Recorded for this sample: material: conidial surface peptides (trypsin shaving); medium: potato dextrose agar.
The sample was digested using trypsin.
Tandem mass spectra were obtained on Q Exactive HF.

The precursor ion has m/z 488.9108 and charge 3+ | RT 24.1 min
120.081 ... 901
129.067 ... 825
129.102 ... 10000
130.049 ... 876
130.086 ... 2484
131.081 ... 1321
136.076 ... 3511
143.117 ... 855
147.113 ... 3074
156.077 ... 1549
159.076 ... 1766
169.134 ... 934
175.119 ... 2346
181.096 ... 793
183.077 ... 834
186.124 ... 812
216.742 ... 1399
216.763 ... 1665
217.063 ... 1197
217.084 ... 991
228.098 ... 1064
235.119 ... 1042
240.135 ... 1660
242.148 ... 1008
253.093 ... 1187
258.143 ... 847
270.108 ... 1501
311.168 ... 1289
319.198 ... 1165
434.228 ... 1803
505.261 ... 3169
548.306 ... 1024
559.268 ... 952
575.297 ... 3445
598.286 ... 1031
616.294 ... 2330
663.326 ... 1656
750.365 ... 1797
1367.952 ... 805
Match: EKASEAVSSAADTAK
Certainty: confident, 99%
Precursor error: +0.1 ppm | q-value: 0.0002 | Precursor neutral mass: 1463.711 Da | Order not shown by the fragments: E1-K2, A3-A6, S9-A10, T13-A14
Matched peaks: 129.102 [y(1)-H2O], 130.086 [y(1)-NH3], 147.113 [y(1)], 240.135 [b(2)-H2O], 258.143 [b(2)], 311.168 [b(3)-H2O], 319.198 [y(3)], 434.228 [y(4)], 505.261 [y(5)], 559.268 [y(6)-NH3], 598.286 [b(6)-H2O], 616.294 [b(6)], 663.326 [y(7)], 750.365 [y(8)]